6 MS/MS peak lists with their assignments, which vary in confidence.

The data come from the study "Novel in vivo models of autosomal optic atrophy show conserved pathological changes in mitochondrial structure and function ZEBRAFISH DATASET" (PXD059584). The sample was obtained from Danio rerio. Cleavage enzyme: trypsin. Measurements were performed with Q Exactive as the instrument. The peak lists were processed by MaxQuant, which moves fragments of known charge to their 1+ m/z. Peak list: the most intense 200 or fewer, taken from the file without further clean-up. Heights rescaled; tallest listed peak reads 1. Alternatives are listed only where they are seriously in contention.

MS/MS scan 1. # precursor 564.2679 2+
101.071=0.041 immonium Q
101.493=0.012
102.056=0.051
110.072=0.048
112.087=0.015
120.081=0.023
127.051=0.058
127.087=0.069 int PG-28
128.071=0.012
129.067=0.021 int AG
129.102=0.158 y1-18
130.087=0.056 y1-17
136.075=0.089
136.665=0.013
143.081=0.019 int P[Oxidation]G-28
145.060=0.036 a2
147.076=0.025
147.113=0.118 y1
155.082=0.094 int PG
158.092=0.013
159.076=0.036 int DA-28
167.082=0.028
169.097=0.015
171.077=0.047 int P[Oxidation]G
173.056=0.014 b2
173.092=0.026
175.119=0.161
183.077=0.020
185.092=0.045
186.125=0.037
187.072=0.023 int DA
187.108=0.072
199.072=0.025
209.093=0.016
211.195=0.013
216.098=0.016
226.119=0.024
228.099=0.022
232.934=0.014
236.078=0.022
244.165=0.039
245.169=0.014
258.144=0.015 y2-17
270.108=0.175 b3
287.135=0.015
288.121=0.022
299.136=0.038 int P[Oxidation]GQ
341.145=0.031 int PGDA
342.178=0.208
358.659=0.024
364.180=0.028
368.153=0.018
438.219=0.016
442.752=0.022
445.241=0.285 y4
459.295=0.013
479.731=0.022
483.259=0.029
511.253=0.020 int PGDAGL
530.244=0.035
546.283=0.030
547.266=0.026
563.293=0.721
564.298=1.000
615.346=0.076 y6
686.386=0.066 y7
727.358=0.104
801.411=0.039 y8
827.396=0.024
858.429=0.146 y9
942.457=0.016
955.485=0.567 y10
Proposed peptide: GDPGDAGLP[Oxidation]GQK, probability 0.75
Observed mass: 1126.521 Da

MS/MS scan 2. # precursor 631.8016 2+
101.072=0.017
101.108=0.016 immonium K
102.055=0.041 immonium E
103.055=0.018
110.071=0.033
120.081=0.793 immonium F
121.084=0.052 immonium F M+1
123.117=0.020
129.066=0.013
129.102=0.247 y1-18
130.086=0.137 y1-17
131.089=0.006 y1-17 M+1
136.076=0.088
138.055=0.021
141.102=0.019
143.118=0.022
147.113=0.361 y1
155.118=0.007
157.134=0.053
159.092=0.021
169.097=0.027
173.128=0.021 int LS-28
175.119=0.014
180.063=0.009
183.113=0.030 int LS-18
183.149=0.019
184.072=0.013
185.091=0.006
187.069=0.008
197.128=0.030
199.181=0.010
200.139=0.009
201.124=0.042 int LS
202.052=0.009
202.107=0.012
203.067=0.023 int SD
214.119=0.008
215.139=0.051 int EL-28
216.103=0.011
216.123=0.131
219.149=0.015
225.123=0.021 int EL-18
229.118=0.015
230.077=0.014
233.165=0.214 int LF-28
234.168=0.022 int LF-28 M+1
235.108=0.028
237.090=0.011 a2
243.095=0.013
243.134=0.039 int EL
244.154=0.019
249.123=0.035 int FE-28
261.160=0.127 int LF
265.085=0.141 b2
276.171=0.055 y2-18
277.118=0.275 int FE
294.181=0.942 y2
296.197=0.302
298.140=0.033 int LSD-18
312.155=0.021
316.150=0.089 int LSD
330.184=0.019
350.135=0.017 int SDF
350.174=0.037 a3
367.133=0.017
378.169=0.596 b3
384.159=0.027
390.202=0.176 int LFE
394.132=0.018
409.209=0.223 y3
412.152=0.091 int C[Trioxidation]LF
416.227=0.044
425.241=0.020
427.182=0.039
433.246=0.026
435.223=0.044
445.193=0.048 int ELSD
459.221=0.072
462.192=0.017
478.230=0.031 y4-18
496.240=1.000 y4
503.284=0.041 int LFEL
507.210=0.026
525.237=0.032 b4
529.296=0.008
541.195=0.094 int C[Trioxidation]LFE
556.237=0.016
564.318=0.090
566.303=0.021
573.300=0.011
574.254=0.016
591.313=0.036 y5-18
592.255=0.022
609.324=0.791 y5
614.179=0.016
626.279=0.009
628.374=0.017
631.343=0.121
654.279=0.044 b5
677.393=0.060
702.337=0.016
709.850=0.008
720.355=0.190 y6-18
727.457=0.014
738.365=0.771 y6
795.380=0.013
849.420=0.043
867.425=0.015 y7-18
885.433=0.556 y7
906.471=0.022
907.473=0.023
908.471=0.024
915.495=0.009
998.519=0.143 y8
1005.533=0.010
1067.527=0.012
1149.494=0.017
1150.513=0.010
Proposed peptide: IC[Trioxidation]LFELSDFK, probability 0.90
Mods: trioxidation on C2
Share of listed intensity explained: 81%
Observed mass: 1261.589 Da

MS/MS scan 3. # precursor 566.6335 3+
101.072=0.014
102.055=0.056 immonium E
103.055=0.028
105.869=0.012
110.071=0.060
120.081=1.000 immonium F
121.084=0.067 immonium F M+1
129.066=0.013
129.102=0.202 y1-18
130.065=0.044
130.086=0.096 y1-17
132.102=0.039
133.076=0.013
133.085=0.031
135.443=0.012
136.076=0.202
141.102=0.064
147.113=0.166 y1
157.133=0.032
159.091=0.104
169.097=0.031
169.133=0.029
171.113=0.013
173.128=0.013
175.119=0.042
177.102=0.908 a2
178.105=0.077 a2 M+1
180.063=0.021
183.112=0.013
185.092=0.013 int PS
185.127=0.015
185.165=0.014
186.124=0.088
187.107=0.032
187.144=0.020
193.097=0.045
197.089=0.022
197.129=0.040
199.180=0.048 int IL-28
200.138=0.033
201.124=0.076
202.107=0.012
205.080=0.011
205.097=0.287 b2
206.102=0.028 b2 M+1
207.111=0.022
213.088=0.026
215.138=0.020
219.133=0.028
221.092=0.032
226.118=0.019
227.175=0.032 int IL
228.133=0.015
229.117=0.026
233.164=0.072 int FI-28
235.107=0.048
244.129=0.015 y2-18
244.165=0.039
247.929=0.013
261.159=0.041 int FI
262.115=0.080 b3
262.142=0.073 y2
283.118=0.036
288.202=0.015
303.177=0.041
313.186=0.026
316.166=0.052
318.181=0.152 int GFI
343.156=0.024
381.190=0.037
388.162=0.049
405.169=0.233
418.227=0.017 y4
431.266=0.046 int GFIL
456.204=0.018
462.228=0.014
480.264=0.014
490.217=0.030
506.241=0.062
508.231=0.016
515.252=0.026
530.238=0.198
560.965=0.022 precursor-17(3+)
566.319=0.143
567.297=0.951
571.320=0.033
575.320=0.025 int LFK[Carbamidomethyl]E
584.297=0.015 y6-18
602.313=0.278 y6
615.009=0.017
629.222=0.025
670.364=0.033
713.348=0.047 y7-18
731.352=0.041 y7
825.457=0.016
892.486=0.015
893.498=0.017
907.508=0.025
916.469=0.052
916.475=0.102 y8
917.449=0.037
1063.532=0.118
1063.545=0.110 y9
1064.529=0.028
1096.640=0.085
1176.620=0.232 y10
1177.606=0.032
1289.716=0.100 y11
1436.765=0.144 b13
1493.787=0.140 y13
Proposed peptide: GFGFILFK[Carbamidomethyl]EPSGVDK, probability 0.75
Observed mass: 1696.879 Da

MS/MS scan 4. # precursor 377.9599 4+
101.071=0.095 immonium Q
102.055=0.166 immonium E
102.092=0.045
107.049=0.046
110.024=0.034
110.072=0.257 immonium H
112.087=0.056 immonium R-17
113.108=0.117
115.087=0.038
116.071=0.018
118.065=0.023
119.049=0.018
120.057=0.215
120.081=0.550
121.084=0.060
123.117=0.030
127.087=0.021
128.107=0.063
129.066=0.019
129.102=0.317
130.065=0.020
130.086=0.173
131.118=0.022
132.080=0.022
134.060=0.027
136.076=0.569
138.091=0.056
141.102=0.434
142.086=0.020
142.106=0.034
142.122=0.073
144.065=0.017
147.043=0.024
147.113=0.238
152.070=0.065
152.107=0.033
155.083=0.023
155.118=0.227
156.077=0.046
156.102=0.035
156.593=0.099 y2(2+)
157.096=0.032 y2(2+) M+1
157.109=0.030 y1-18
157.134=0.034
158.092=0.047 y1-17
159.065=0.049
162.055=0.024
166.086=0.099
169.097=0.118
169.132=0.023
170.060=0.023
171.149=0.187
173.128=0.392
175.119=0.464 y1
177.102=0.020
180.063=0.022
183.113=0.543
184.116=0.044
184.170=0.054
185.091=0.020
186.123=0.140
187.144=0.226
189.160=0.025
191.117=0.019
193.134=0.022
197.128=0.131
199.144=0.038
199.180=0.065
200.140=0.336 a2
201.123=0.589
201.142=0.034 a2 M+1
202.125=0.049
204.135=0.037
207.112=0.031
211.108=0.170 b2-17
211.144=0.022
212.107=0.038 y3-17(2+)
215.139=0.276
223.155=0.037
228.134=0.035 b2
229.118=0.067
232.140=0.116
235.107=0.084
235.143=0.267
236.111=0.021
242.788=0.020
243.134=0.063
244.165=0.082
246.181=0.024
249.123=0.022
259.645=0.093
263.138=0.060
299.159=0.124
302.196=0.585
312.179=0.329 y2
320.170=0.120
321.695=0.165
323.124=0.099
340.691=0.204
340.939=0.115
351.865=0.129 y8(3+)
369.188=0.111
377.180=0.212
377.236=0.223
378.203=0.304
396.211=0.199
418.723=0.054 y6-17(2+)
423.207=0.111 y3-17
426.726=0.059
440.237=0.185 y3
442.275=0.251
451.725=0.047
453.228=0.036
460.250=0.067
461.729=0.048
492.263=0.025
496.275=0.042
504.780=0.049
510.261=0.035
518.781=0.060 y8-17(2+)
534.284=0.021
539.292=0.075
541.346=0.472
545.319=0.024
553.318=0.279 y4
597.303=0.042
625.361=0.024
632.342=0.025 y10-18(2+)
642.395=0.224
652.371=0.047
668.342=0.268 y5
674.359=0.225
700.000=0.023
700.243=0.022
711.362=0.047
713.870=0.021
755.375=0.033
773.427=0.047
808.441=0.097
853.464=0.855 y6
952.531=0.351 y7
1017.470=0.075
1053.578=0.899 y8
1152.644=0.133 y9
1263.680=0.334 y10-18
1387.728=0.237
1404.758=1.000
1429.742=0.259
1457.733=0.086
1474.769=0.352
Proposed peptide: NLEVTVK[Carbamidomethyl]DLQHR, probability 0.75
Observed mass: 1507.810 Da

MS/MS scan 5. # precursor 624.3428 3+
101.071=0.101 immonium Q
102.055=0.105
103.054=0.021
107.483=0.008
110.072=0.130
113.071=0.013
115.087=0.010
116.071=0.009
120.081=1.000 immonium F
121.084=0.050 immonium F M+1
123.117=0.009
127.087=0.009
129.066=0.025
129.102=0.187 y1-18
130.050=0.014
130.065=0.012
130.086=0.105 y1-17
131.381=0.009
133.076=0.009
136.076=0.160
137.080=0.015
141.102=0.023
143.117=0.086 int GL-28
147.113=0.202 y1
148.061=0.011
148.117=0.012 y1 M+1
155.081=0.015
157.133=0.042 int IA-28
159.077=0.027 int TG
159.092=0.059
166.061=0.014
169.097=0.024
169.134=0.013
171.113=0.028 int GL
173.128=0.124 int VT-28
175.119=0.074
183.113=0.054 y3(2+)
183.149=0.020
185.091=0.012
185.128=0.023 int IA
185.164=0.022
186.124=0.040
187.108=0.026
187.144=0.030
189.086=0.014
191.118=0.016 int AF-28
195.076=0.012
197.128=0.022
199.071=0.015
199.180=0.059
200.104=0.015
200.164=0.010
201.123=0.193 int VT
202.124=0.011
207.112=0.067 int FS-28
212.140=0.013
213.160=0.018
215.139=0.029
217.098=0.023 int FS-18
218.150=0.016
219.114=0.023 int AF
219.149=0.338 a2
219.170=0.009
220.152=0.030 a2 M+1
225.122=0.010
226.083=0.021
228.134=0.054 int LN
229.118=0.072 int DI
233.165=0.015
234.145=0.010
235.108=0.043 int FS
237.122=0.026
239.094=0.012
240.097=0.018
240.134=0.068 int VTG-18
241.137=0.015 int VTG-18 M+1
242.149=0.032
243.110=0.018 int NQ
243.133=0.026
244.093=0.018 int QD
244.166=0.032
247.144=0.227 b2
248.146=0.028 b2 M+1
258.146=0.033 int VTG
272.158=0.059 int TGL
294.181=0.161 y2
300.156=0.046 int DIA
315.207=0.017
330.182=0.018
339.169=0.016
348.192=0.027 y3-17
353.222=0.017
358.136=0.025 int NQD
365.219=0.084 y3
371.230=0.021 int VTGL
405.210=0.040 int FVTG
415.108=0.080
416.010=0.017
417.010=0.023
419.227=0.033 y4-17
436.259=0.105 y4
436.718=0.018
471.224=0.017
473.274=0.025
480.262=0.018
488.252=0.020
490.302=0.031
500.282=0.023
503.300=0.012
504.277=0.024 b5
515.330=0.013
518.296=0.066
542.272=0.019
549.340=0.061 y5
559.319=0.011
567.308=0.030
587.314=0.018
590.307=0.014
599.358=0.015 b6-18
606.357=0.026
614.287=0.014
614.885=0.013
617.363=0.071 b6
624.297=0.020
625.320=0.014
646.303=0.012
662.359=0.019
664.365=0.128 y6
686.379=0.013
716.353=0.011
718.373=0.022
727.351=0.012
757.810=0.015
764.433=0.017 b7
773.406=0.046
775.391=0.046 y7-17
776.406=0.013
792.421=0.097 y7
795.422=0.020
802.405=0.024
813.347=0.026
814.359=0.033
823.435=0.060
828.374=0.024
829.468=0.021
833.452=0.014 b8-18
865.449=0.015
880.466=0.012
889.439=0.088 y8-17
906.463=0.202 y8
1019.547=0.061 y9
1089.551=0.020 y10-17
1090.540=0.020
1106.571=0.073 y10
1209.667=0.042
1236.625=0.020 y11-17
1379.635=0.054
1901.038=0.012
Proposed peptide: VFVTGLFSLNQDIAAFK at M+1, probability 0.99
Mods: none
Share of listed intensity explained: 66%
Observed mass: 1870.007 Da (M+1 peak)

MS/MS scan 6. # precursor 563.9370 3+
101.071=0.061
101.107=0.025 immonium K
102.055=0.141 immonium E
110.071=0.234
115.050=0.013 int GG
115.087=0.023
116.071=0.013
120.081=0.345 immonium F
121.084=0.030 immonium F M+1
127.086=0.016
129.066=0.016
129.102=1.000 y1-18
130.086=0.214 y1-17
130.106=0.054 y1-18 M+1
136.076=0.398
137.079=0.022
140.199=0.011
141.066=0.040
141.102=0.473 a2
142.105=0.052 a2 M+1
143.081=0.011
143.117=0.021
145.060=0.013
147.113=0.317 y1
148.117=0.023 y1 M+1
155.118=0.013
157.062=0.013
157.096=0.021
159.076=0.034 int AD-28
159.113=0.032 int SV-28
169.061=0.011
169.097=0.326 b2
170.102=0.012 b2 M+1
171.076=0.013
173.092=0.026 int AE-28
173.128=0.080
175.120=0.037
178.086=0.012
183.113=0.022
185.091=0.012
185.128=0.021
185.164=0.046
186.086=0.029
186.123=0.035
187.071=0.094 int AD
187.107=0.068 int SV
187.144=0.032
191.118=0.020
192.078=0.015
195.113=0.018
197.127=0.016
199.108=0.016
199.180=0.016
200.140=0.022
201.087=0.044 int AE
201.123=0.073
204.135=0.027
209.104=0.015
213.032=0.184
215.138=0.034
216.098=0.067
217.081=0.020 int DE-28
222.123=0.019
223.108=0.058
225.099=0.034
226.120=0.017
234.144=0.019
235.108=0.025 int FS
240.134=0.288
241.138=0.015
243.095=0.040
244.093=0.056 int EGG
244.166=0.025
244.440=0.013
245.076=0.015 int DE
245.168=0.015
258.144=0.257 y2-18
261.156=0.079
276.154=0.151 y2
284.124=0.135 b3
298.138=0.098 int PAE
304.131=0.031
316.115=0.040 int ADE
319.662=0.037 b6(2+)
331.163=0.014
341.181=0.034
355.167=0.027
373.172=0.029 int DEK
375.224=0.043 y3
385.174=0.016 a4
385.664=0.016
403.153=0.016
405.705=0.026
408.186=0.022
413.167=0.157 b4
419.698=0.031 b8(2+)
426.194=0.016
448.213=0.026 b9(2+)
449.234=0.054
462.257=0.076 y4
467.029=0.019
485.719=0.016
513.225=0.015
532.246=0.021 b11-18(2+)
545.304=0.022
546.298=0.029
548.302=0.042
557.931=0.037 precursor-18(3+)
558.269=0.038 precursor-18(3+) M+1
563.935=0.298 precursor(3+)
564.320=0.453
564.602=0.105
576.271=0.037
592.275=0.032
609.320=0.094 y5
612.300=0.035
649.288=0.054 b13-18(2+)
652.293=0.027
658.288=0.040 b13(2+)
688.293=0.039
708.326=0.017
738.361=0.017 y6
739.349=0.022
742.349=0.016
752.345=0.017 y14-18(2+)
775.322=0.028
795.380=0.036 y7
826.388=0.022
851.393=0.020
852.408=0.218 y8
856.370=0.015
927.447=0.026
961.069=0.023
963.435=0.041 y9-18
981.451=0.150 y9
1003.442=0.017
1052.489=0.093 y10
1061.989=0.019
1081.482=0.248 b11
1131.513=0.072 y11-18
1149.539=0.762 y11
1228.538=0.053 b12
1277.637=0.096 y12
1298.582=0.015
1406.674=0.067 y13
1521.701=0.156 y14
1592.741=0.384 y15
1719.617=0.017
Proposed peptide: PADEKPAEGGEFSVEK, probability 0.99
Mods: none
Share of listed intensity explained: 66%
Observed mass: 1688.789 Da